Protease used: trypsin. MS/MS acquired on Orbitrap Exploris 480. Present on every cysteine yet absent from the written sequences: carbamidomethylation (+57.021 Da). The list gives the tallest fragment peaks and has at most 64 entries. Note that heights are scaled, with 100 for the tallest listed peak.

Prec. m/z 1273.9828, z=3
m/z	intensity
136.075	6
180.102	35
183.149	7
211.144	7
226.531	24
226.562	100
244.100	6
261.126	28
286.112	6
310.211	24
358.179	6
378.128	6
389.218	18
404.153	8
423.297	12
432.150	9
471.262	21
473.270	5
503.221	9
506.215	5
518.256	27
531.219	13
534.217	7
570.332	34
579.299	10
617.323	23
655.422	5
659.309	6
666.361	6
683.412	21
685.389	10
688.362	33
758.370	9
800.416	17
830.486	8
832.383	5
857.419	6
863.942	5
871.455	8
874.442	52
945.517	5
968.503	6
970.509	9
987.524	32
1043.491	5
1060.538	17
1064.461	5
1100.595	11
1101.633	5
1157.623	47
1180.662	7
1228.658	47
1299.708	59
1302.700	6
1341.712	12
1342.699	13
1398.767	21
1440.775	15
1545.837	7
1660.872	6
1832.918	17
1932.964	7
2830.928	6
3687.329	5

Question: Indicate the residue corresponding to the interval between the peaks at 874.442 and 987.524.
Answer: For a gap of 113.082, the match is leucine or isoleucine (L/I), with residue mass 113.084.

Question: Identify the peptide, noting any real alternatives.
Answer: IM(ox)PIVIFDDPALVGGNGYVGDDFVAAGIIWAVENGAK (confidence 99%)

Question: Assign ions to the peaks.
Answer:
  136.075 imm. Y
  183.149 internal PI-CO
  211.144 internal PI
  261.126 b2
  286.112 internal GGNG
  310.211 internal PIV
  358.179 b3
  378.128 internal FDD
  389.218 y4
  423.297 internal PIVI
  471.262 b4
  518.256 y5
  570.332 b5
  617.323 y6
  655.422 a6
  683.412 b6
  685.389 internal PIVIFD
  688.362 y7
  830.486 b7
  857.419 y8-NH3
  874.442 y8
  945.517 b8
  970.509 y9-NH3
  987.524 y9
  1060.538 b9
  1100.595 y10
  1157.623 y11
  1228.658 y12
  1299.708 y13
  1341.712 b12
  1398.767 y14
  1440.775 b13
  1545.837 y15
  1660.872 y16
  1832.918 y18